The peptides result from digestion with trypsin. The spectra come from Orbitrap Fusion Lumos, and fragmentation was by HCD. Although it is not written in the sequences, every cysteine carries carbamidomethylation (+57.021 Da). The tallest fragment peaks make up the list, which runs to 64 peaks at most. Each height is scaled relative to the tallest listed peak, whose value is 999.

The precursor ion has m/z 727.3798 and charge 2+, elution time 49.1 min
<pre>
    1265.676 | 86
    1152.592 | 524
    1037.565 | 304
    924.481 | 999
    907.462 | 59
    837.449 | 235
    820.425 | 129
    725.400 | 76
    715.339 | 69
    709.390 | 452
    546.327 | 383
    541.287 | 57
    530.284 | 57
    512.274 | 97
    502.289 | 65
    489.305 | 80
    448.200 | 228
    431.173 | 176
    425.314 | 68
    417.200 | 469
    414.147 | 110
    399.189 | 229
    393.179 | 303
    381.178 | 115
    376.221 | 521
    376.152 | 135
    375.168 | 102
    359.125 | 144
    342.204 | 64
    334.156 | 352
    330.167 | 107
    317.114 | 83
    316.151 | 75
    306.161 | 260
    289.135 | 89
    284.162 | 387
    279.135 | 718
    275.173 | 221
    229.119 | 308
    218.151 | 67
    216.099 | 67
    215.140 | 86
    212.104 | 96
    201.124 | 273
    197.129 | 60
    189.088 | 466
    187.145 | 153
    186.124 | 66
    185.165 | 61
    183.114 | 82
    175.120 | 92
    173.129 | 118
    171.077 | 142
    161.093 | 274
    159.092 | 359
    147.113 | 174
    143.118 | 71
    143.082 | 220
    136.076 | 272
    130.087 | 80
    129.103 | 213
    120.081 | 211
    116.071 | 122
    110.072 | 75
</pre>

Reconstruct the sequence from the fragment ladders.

The neutral mass of the precursor (m/z 727.3798, 2+) is 1452.745 Da.

y series, reading in from the C-terminus, initial value water plus a proton (19.018):
y1 147.113: +128.095 = K
y2 218.151: +71.038 = A
y3 275.173: +57.022 = G
y4 376.221: +101.048 = T
y5 489.305: +113.084 = L/I
y6 546.327: +57.022 = G
y7 709.390: +163.063 = Y
y8 837.449: +128.059 = Q
y9 924.481: +87.032 = S
y10 1037.565: +113.084 = L/I
y11 1152.592: +115.027 = D
y12 1265.676: +113.084 = L/I
Delta (MH+ - last y): 188.08 = tentatively G + M, or S + T, order unknown

The b series goes from the N-terminus, and its starting value is a proton (1.007):
b2 189.088: +188.081 = tentatively G + M, or S + T, order unknown
b4 417.200: +228.112 = tentatively D + L/I, or E + V, or M + P, order unknown
b5 530.284: +113.084 = L/I

Together the steps give [188.081]LDLSQYGLTGAK, with each open stretch written as its mass. Mass does not tell L from I, so L stands for either.

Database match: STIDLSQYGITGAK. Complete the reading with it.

188.081 = ST (calculated 188.080)
Calculated mass 1452.746 Da; observed 1452.745 Da.

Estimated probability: 99%
Assigned peaks: y1 147.113, y2 218.151, y3 275.173, y4 376.221, y5 489.305, y6 546.327, y7 709.390, y8 837.449, y9 924.481, y10 1037.565, y11 1152.592, y12 1265.676, b2 189.088, b4 417.200, b5 530.284, y1-H2O 129.103, y1-NH3 130.087, y2-NH3 201.124, y8-NH3 820.425, y9-NH3 907.462, b2-H2O 171.077, b3-H2O 284.162, b4-H2O 399.189, b5-H2O 512.274, a2 161.093, a5 502.289, internal TI-CO 187.145, internal TI-H2O 197.129, internal TI 215.140, internal SQ 216.099, internal ID 229.119, internal DLS 316.151, internal TID 330.167, internal IDL 342.204, imm(Y) 136.076